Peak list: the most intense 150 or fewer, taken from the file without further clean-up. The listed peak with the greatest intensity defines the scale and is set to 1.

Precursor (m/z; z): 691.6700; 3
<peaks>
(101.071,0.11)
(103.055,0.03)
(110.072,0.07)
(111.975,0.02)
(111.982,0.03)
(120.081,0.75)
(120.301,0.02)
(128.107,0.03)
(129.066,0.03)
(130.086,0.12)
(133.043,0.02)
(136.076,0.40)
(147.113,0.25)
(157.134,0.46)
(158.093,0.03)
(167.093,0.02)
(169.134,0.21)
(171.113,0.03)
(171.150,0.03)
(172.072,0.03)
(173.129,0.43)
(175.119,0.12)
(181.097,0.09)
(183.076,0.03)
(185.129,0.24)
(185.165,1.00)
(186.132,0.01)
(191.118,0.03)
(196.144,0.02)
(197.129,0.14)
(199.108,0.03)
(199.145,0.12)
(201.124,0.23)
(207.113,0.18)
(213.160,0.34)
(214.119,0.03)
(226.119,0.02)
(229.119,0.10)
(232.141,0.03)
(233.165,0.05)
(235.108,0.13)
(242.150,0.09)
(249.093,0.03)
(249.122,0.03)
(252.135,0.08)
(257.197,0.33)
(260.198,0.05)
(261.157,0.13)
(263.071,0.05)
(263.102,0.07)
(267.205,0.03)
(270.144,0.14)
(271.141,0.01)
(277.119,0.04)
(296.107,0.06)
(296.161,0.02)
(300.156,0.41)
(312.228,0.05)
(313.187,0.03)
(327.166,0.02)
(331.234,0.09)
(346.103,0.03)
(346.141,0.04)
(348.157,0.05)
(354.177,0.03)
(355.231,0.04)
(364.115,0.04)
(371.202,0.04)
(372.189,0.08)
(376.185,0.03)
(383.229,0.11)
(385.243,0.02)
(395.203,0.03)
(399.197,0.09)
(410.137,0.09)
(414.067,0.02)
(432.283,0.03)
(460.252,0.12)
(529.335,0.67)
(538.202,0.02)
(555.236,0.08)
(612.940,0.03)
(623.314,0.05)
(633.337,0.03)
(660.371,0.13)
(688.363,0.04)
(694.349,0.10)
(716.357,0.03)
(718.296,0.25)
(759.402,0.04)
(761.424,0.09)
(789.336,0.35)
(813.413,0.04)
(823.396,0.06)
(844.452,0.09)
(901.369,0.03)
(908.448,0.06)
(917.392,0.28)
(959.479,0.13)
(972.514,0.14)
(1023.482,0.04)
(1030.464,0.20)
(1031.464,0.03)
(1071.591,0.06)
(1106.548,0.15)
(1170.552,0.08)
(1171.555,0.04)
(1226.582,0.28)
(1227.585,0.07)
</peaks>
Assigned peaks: 175.119 is y1; 232.141 is y2; 395.203 is y3; 555.236 is y4; 718.296 is y5; 789.336 is y6; 917.392 is y7; 1030.464 is y8; 1226.582 is y10; 201.124 is b2; 716.357 is b8; 158.093 is y1-NH3; 538.202 is y4-NH3; 270.144 is b3-H2O; 327.166 is b4-H2O; 173.129 is a2; 688.363 is a8; 271.141 is internal VNG; 313.187 is internal LQA; 372.189 is internal GTVN; 101.071 is imm Q; 133.043 is imm C(cam); 136.076 is imm Y; 1031.464 is y8 M+1; 1227.585 is y10 M+1
Top candidate: TVSGTVNGMPVLQAYC(cam)YGR
Est. probability: 99%
Not ruled out: -
Mods: carbamidomethylation on C16
Formula: C89H141N25O28S2
Explained intensity: 27%
Likely interfering peptide: VIFDM(ox)TMPTALK, 2+, precursor 691.86. Ions: 147.113 is y1; 213.160 is b2; 260.198 is y2; 331.234 is y3; 432.283 is y4; 529.335 is y5; 660.371 is y6; 761.424 is y7; 1023.482 is y9; 1170.552 is y10

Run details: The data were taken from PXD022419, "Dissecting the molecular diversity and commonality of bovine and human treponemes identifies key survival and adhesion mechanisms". Sample details: organism: Treponema pedis; material: cell pellet. The protease used was trypsin. MS instrument: Q Exactive.